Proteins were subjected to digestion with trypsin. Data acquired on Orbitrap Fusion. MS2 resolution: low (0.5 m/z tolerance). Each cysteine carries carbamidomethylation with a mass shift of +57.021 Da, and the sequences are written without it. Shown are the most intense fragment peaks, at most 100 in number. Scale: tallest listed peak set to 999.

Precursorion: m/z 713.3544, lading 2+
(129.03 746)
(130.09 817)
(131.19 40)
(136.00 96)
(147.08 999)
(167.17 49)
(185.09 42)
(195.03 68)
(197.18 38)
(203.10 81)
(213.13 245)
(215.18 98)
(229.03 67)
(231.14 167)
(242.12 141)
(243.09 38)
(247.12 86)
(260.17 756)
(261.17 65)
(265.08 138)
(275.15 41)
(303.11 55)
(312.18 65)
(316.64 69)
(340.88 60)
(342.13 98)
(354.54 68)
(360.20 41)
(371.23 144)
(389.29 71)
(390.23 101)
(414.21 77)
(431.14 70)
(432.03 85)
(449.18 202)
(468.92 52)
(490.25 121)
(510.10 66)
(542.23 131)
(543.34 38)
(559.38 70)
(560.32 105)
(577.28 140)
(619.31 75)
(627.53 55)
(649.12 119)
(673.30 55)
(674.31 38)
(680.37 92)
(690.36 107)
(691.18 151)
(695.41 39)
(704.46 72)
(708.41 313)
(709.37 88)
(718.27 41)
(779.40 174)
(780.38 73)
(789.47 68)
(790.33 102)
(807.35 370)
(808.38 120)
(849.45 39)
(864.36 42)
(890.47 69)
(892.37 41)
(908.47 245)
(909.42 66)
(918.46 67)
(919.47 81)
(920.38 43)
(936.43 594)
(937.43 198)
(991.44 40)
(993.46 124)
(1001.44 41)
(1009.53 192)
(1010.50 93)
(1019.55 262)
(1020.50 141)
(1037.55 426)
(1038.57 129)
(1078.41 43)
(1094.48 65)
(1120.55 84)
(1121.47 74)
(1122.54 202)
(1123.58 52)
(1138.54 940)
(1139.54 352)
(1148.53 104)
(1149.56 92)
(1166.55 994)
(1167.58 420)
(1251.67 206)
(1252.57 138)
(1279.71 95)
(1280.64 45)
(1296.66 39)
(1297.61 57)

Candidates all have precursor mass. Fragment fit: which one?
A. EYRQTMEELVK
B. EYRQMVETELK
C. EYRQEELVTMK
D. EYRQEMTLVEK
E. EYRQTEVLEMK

Candidate B: EYRQMVETELK.

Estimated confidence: 0.99
Ions assigned: y1-H2O = 129.03; y1-NH3 = 130.09; imm(Y) = 136.00; y1 = 147.08; y2-H2O = 242.12; y2 = 260.17; a2 = 265.08; b2-H2O = 275.15; y3-H2O = 371.23; y3 = 389.29; b3-H2O = 431.14; b3 = 449.18; y4 = 490.25; b4-H2O = 559.38; b4-NH3 = 560.32; b4 = 577.28; y5 = 619.31; y10^2 = 649.12; b5-H2O = 690.36; b5-NH3 = 691.18; prec-H2O^2 = 704.46; b5 = 708.41; b5 13C = 709.37; a6 = 779.40; b6-H2O = 789.47; b6-NH3 = 790.33; b6 = 807.35; b6 13C = 808.38; y7 = 849.45; a7 = 908.47; b7-H2O = 918.46; b7-NH3 = 919.47; b7-NH3 13C = 920.38; b7 = 936.43; b7 13C = 937.43; b8 = 1037.55; b8 13C = 1038.57; b9-H2O = 1148.53; b9-H2O 13C = 1149.56; b9 = 1166.55; b9 13C = 1167.58; b10 or y10-NH3 = 1279.71; y10 = 1296.66